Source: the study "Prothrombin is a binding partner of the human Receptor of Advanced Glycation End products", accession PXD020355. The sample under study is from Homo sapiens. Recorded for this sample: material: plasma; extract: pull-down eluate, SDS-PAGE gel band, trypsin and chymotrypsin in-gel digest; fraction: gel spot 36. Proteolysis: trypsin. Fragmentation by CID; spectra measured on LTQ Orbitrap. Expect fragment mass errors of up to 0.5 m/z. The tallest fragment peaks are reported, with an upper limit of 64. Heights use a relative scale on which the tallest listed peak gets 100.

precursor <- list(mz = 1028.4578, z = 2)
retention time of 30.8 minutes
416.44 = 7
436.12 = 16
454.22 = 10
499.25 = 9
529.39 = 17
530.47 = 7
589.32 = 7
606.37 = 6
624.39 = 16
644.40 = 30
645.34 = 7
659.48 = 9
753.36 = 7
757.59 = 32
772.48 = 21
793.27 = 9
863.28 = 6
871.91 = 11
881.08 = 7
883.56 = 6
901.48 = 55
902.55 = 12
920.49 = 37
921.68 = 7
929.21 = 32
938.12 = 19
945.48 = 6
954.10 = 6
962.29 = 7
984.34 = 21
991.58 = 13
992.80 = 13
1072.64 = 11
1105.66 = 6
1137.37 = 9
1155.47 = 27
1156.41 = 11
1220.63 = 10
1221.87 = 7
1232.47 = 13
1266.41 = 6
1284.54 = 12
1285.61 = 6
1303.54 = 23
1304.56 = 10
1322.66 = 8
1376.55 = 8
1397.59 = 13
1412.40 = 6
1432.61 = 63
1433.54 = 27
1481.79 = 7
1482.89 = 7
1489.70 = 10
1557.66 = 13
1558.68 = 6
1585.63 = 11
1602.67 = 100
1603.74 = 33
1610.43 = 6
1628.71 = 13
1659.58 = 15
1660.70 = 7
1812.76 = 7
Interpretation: DKLAAC(+57.02)LEGNC(+57.02)AEGLGTNY 0.99
Formula: C84H134N24O32S2 | Monoisotopic mass: 2054.9037 Da | Share of listed intensity explained: 64% | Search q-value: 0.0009 | From protein: Prothrombin (F2, P00734) | Measured neutral mass: 2054.901 Da | Termini: one end was not made by the enzyme | Residues whose order the peaks leave open: D1-K2, L3-A4, G9-N10, G16-T17
Marked peaks: y4-H2O+ 436.12, y4+ 454.22, b5+ 499.25, y6-H2O+ 606.37, y6+ 624.39, b6+ 659.48, y7+ 753.36, b7+ 772.48, b17++ 881.08, b8-H2O+ 883.56, b8+ 901.48, b8+ M+1 902.55, b18++ 938.12, y9+ 984.34, b10+ 1072.64, y11-H2O+ 1137.37, y11+ 1155.47, y11+ M+1 1156.41, b11+ 1232.47, y12-H2O+ 1266.41, y12+ 1284.54, b12+ 1303.54, b12+ M+1 1304.56, y13+ 1397.59, b13+ 1432.61, b13+ M+1 1433.54, b14+ 1489.70, y14+ 1557.66, y14+ M+1 1558.68, b15-NH3+ 1585.63, b15+ 1602.67, b15+ M+1 1603.74, y15+ 1628.71, y17+ 1812.76